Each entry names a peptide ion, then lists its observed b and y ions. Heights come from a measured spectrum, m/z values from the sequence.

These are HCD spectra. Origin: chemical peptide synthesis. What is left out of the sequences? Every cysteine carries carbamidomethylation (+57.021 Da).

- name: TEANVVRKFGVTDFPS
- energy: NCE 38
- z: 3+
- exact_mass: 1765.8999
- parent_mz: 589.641
m/z & relative abundance & Ion \\
203.103 & 100 & y2+ \\
231.098 & 30 & b2+ \\
302.135 & 6 & b3+ \\
350.171 & 1 & y3+ \\
416.178 & 5 & b4+ \\
515.246 & 4 & b5+ \\
523.293 & 2 & b9++ \\
709.375 & 7 & b13++ \\
768.912 & 2 & y14++ \\
770.416 & 2 & b7+ \\
898.510 & 2 & b8+ \\

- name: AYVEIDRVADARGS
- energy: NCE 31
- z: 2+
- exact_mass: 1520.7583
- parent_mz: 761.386
m/z & relative abundance & Ion \\
235.108 & 36 & b2+ \\
334.176 & 18 & b3+ \\
416.225 & 100 & y8++ \\
463.219 & 27 & b4+ \\
530.281 & 27 & y10++ \\
594.802 & 9 & y11++ \\
644.336 & 27 & y12++ \\
691.330 & 18 & b6+ \\
831.443 & 9 & y8+ \\
946.470 & 9 & y9+ \\

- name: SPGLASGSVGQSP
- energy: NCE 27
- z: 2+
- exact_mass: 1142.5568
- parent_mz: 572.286
m/z & relative abundance & Ion \\
116.071 & 100 & y1+ \\
185.092 & 8 & b2+ \\
203.103 & 72 & y2+ \\
242.114 & 5 & b3+ \\
331.161 & 2 & y3+ \\
355.198 & 9 & b4+ \\
388.183 & 3 & y4+ \\
426.235 & 10 & b5+ \\
513.267 & 3 & b6+ \\
570.288 & 5 & b7+ \\
657.320 & 8 & b8+ \\
756.389 & 23 & b9+ \\
813.410 & 9 & b10+ \\
941.469 & 29 & b11+ \\
1028.501 & 22 & b12+ \\

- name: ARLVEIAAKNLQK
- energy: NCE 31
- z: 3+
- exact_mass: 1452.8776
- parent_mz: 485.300
m/z & relative abundance & Ion \\
147.113 & 27 & y1+ \\
275.171 & 5 & y2+ \\
285.174 & 7 & b5++ \\
315.700 & 7 & y5++ \\
341.230 & 3 & b3+ \\
341.716 & 4 & b6++ \\
351.219 & 14 & y6++ \\
377.235 & 5 & b7++ \\
386.737 & 21 & y7++ \\
388.255 & 4 & y3+ \\
440.298 & 18 & b4+ \\
443.279 & 18 & y8++ \\
476.801 & 3 & b9++ \\
502.298 & 20 & y4+ \\
507.801 & 2 & y9++ \\
533.822 & 13 & b10++ \\
557.335 & 2 & y10++ \\
569.341 & 100 & b5+ \\
590.364 & 14 & b11++ \\
613.877 & 2 & y11++ \\
630.393 & 19 & y5+ \\
682.425 & 42 & b6+ \\
701.430 & 29 & y6+ \\
753.462 & 21 & b7+ \\
772.468 & 26 & y7+ \\
824.499 & 19 & b8+ \\
885.552 & 3 & y8+ \\
952.594 & 3 & b9+ \\

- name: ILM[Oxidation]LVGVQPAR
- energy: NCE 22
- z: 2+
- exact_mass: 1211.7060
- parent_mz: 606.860
m/z & relative abundance & Ion \\
175.119 & 2 & y1+ \\
227.175 & 10 & b2+ \\
343.209 & 24 & y3+ \\
374.211 & 28 & b3+ \\
471.267 & 21 & y4+ \\
487.295 & 23 & b4+ \\
493.776 & 33 & y9++ \\
550.318 & 12 & y10++ \\
570.336 & 13 & y5+ \\
586.363 & 42 & b5+ \\
627.357 & 100 & y6+ \\
643.385 & 9 & b6+ \\
726.426 & 29 & y7+ \\
742.453 & 11 & b7+ \\
839.510 & 20 & y8+ \\
870.512 & 8 & b8+ \\
986.545 & 13 & y9+ \\

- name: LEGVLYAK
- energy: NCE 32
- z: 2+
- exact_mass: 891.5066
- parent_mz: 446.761
m/z & relative abundance & Ion \\
147.113 & 25 & y1+ \\
218.150 & 39 & y2+ \\
243.134 & 51 & b2+ \\
300.155 & 10 & b3+ \\
381.213 & 69 & y3+ \\
399.224 & 7 & b4+ \\
494.297 & 36 & y4+ \\
593.366 & 5 & y5+ \\
650.387 & 100 & y6+ \\
779.430 & 58 & y7+ \\

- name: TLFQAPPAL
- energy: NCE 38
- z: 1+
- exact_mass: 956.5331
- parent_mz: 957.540
m/z & relative abundance & Ion \\
132.102 & 2 & y1+ \\
203.139 & 5 & y2+ \\
215.139 & 14 & b2+ \\
300.192 & 60 & y3+ \\
362.207 & 3 & b3+ \\
397.245 & 100 & y4+ \\
490.266 & 1 & b4+ \\

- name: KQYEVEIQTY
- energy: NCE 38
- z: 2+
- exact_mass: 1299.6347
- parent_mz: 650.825
m/z & relative abundance & Ion \\
182.081 & 100 & y1+ \\
257.161 & 16 & b2+ \\
283.129 & 61 & y2+ \\
411.187 & 2 & y3+ \\
420.224 & 13 & b3+ \\
549.267 & 24 & b4+ \\
648.335 & 38 & b5+ \\
777.378 & 76 & b6+ \\
890.462 & 22 & b7+ \\
1018.520 & 5 & b8+ \\

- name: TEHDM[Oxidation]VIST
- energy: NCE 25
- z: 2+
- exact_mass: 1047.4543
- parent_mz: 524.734
m/z & relative abundance & Ion \\
120.066 & 28 & y1+ \\
207.098 & 81 & y2+ \\
231.098 & 2 & b2+ \\
315.613 & 2 & b5++ \\
320.182 & 4 & y3+ \\
365.147 & 15 & b6++ \\
368.156 & 2 & b3+ \\
421.689 & 12 & b7++ \\
465.205 & 23 & b8++ \\
483.183 & 3 & b4+ \\
630.219 & 12 & b5+ \\
729.287 & 85 & b6+ \\
842.371 & 100 & b7+ \\
929.403 & 15 & b8+ \\

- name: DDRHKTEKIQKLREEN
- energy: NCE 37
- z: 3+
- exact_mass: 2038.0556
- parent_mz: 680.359
m/z & relative abundance & Ion \\
133.061 & 56 & y1+ \\
326.662 & 17 & b5++ \\
377.186 & 10 & b6++ \\
387.162 & 20 & b3+ \\
394.717 & 6 & y6++ \\
441.707 & 27 & b7++ \\
458.746 & 6 & y7++ \\
505.754 & 66 & b8++ \\
515.288 & 11 & y8++ \\
524.221 & 14 & b4+ \\
547.247 & 18 & y4+ \\
562.296 & 44 & b9++ \\
579.336 & 17 & y9++ \\
626.326 & 15 & b10++ \\
652.316 & 28 & b5+ \\
660.331 & 52 & y5+ \\
690.373 & 7 & b11++ \\
694.381 & 13 & y11++ \\
753.364 & 6 & b6+ \\
788.426 & 73 & y6+ \\
882.406 & 38 & b7+ \\
916.485 & 100 & y7+ \\
1010.501 & 17 & b8+ \\
1029.569 & 39 & y8+ \\
1157.664 & 8 & y9+ \\

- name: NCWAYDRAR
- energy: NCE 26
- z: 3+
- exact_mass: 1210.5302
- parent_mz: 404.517
m/z & relative abundance & Ion \\
175.119 & 4 & y1+ \\
201.632 & 7 & y3++ \\
259.146 & 2 & y4++ \\
275.081 & 6 & b2+ \\
340.677 & 12 & y5++ \\
376.196 & 100 & y6++ \\
402.257 & 2 & y3+ \\
469.236 & 66 & y7++ \\
549.251 & 22 & y8++ \\

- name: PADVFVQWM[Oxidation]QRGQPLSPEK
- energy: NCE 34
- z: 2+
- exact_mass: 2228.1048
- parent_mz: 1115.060
m/z & relative abundance & Ion \\
147.113 & 15 & y1+ \\
169.097 & 8 & b2+ \\
276.155 & 7 & y2+ \\
284.124 & 92 & b3+ \\
373.208 & 100 & y3+ \\
383.193 & 53 & b4+ \\
460.240 & 49 & y4+ \\
530.261 & 40 & b5+ \\
629.329 & 14 & b6+ \\
670.377 & 44 & y6+ \\
757.388 & 10 & b7+ \\
780.375 & 4 & b13++ \\
855.457 & 8 & y8+ \\
1139.617 & 5 & y10+ \\
1286.652 & 5 & y11+ \\
1559.742 & 8 & b13+ \\
1600.790 & 6 & y13+ \\

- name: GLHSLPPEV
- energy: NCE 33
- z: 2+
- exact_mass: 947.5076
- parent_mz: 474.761
m/z & relative abundance & Ion \\
118.086 & 78 & y1+ \\
247.129 & 5 & y2+ \\
303.174 & 100 & b6++ \\
308.172 & 25 & b3+ \\
344.182 & 35 & y3+ \\
351.700 & 22 & b7++ \\
395.204 & 41 & b4+ \\
441.234 & 33 & y4+ \\
508.288 & 59 & b5+ \\
605.341 & 72 & b6+ \\
831.436 & 13 & b8+ \\